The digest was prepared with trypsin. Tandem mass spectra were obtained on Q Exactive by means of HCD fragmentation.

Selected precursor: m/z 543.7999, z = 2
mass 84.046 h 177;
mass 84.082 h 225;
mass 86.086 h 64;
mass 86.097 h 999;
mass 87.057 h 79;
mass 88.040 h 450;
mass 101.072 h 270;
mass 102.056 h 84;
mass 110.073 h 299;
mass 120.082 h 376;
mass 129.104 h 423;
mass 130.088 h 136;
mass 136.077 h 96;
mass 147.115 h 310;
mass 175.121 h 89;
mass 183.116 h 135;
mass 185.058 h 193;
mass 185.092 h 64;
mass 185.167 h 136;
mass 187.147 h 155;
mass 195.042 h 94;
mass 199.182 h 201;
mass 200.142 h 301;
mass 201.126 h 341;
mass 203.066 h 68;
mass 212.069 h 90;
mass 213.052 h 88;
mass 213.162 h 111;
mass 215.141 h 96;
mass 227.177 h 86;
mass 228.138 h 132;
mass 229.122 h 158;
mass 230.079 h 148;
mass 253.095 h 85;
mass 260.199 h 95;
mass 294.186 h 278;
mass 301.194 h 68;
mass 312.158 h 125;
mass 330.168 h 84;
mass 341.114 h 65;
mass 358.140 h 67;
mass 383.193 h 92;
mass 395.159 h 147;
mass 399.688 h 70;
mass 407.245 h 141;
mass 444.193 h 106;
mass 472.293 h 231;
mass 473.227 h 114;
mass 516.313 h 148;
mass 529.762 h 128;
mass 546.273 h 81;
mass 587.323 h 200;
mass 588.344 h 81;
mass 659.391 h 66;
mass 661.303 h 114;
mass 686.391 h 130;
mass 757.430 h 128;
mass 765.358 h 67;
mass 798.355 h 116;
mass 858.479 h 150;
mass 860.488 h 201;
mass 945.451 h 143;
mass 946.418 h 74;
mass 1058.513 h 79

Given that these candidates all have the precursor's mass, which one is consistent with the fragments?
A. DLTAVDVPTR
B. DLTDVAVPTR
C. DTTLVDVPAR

A.

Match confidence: firm
Explained peaks: Imm-L/I 86.10 | a1 88.04 | y1 175.12 | a2 201.13 | b2 229.12 | b3-H2O 312.16 | b3 330.17 | b4-H2O 383.19 | y4 472.29 | y5 587.32 | y6 686.39 | y7 757.43 | y8 858.48